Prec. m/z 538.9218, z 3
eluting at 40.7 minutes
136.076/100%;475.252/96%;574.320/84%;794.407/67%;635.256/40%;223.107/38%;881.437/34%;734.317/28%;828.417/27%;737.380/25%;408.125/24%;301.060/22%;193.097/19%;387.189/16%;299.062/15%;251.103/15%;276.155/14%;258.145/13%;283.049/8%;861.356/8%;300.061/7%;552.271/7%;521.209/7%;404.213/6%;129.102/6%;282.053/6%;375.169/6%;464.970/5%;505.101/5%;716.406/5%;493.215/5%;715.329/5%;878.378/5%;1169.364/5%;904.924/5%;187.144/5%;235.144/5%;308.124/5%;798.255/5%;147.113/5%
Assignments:
147.113,y(1) +K
276.155,y(2) +E
404.213,y(3) +Q
475.252,y(4) +A
574.320,y(5) +V
737.380,y(6) +Y
794.407,y(7) +G
881.437,y(8) +S
408.125,b(3) +M[Oxidation]EM
521.209,b(4) +I
635.256,b(5) +N
734.317,b(6) +V
878.378,b(8) +SG
129.102,y(1)-H2O
258.145,y(2)-H2O
387.189,y(3)-NH3
861.356,b(8)-NH3
493.215,a(4)
308.124,internal SGY
136.076,Y immonium
Ranking:
* M[Oxidation]EMINVSGYVAQEK 70%
* MEM[Oxidation]INVSGYVAQEK 25%
Too few site-determining ions to place the modification firmly.
Protein: Lon protease homolog, mitochondrial (LONP1, P36776)

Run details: Species sampled: Homo sapiens. The enzyme used for digestion was trypsin. Peptide fragmentation: HCD.